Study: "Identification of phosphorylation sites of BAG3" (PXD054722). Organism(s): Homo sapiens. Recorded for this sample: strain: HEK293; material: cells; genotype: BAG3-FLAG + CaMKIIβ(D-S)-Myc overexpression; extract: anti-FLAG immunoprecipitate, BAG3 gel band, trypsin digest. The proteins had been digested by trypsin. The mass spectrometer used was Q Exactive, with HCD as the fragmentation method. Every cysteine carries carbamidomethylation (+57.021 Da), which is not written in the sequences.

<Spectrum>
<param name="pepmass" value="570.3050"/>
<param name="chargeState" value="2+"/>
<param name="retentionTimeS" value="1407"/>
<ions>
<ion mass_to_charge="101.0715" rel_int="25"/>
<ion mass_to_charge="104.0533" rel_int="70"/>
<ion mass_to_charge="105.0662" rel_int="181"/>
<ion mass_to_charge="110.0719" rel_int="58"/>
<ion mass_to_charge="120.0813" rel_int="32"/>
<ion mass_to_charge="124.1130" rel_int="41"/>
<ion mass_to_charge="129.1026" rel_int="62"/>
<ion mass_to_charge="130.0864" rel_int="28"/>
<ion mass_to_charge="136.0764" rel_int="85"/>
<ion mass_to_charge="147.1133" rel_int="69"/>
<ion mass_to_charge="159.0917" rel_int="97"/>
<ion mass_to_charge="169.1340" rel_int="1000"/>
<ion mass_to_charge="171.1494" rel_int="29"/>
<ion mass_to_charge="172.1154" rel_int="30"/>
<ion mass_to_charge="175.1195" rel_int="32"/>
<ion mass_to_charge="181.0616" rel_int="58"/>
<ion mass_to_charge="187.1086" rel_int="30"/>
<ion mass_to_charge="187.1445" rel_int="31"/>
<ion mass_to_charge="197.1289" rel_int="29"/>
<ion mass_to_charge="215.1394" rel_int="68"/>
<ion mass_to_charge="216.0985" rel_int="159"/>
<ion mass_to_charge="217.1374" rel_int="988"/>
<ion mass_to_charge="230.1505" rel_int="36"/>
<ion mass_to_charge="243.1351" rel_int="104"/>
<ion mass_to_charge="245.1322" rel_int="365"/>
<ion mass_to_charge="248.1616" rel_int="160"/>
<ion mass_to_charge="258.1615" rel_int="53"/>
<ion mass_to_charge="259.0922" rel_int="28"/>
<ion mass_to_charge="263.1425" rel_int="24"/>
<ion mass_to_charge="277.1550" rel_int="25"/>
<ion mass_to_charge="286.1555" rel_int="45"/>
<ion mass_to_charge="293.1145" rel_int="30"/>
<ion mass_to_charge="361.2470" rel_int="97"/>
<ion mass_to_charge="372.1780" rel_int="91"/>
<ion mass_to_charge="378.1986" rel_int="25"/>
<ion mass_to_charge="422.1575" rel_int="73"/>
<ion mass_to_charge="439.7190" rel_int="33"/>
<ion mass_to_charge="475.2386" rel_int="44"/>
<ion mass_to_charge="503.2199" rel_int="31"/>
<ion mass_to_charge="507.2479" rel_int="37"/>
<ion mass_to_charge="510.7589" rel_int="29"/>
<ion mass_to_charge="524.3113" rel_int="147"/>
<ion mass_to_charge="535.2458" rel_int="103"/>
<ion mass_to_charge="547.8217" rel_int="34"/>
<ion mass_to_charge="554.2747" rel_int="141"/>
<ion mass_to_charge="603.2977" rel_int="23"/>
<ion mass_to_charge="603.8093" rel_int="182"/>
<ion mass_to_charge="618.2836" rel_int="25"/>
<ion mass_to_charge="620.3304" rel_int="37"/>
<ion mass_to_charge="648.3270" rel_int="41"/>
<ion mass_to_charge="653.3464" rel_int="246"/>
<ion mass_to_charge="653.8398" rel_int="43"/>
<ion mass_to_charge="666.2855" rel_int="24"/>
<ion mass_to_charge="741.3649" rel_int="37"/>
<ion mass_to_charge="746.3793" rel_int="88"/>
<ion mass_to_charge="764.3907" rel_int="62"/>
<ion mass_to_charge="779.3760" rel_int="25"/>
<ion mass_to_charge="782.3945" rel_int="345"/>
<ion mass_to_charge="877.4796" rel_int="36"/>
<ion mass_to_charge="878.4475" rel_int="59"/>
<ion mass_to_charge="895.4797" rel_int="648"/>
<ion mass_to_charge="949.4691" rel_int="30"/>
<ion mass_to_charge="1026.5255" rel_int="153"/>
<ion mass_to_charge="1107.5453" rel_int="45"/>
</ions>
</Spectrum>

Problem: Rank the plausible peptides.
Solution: LMIEEYLTK (confident)

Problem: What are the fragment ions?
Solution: y1+ at 147.1133, y2+ at 248.1616, y3+ at 361.2470, y4+ at 524.3113, y5+ at 653.3464, y6+ at 782.3945, y7+ at 895.4797, y8+ at 1026.5255, b2+ at 245.1322, b6+ at 779.3760, y1-H2O+ at 129.1026, y1-NH3+ at 130.0864, y2-H2O+ at 230.1505, y6-H2O+ at 764.3907, y7-H2O+ at 877.4796, y7-NH3+ at 878.4475, a2+ at 217.1374, int LT-CO at 187.1445, int LT-H2O at 197.1289, int LT at 215.1394, int IE at 243.1351, int EE at 259.0922, int YL at 277.1550, int EY at 293.1145, int IEE at 372.1780, int EEY at 422.1575, int MIEE at 503.2199, int EYLT at 507.2479, int IEEY at 535.2458, imm. M at 104.0533, imm. Y at 136.0764